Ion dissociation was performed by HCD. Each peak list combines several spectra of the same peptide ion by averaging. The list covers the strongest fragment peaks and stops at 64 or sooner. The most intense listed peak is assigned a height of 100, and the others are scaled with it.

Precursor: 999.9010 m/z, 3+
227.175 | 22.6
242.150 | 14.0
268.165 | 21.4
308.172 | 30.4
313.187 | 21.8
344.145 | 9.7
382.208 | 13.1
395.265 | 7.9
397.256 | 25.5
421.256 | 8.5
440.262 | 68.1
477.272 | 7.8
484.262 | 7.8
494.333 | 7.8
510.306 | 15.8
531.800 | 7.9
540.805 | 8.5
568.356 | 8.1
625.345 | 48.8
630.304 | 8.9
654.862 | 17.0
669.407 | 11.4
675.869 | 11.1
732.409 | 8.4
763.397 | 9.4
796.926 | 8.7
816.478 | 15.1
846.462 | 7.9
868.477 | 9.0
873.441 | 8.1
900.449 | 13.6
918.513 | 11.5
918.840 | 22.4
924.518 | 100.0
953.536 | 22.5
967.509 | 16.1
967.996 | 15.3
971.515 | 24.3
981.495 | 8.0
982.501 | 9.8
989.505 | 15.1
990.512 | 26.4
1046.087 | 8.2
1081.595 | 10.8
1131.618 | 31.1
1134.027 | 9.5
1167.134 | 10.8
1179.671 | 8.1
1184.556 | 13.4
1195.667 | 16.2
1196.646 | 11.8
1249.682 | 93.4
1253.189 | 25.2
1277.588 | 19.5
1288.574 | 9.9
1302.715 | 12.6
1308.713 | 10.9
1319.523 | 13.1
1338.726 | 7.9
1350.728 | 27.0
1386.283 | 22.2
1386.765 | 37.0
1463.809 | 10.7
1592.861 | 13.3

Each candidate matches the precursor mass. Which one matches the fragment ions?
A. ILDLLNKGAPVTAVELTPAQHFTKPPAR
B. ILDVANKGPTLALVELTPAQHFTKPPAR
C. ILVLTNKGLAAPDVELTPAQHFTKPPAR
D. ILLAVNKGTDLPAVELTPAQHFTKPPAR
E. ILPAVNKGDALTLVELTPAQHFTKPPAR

Answer: E, ILPAVNKGDALTLVELTPAQHFTKPPAR. Count of matched b and y ions: 18 for A, 18 for B, 18 for C, 18 for D and 23 for E.

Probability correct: 0.99
Identified fragments: 440.262 (y4), 568.356 (y5), 669.407 (y6), 816.478 (y7), 953.536 (y8), 477.272 (y8^2), 1081.595 (y9), 1249.682 (y11), 625.345 (y11^2), 1350.728 (y12), 675.869 (y12^2), 1463.809 (y13), 732.409 (y13^2), 1592.861 (y14), 796.926 (y14^2), 846.462 (y15^2), 1131.618 (y21^2), 1195.667 (y22^2), 1386.283 (y26^2), 924.518 (y26^3), 227.175 (b2), 395.265 (b4), 494.333 (b5), 397.256 (b8^2), 268.165 (internal-PAV), 382.208 (internal-PAVN), 510.306 (internal-PAVNK), 1386.765 (y26^2 isotope)